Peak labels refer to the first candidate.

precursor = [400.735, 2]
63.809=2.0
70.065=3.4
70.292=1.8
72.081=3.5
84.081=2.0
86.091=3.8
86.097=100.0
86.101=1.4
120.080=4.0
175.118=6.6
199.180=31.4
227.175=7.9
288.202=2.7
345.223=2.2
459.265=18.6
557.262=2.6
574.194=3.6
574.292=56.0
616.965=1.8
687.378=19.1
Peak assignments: 175.12 y1+, 288.20 y2+, 345.22 y3+, 459.27 y4+, 574.29 y5+, 687.38 y6+, 227.18 b2+, 557.26 y5-NH3+, 199.18 a2+, 86.10 immonium L/I
Best candidate: ILDNGLR, 80%; ILDNLGR, 20%
The fragments do not clearly separate these candidates.

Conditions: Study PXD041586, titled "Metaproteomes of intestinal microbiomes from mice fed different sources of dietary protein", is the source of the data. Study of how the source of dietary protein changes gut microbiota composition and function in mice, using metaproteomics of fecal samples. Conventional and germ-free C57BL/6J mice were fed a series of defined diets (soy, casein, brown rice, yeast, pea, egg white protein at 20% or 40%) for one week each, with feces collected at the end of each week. Sample details: strain: C57BL/6J; material: feces; treatment: 20% casein protein diet. Proteins were subjected to digestion with trypsin. Setup: Q Exactive HF, HCD.